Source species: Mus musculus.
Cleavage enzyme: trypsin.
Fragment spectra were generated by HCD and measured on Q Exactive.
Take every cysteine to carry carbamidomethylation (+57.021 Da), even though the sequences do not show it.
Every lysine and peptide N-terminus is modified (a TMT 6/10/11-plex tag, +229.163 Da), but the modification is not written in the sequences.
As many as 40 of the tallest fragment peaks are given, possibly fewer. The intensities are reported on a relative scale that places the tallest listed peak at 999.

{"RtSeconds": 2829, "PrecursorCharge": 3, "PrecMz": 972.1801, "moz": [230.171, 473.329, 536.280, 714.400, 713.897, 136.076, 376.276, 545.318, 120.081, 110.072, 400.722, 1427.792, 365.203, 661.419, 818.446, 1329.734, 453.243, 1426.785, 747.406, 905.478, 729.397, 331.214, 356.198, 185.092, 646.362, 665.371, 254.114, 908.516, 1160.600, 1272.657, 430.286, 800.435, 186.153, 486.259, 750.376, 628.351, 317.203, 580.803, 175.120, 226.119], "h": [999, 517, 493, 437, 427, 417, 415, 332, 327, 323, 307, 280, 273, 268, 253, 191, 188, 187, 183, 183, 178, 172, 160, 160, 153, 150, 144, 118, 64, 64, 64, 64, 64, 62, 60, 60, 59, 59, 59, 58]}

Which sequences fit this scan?
SLDTTASTTAYFPPGATLNDREK (0.99)

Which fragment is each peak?
y1 (376.276), y3 (661.419), y3 2+ (331.214), y10 (1329.734), y10 2+ (665.371), y11 (1426.785), y11 2+ (713.897), b1 (317.203), b2 (430.286), b3 (545.318), b4 (646.362), b5 (747.406), b6 (818.446), b7 (905.478), b4-H2O (628.351), b5-H2O (729.397), b6-H2O (800.435), b10-H2O (1160.600), internal PGA (226.119), imm. F (120.081), imm. Y (136.076), cleaved tag (230.171), y11 2+ 13C (714.400), y11 13C (1427.792)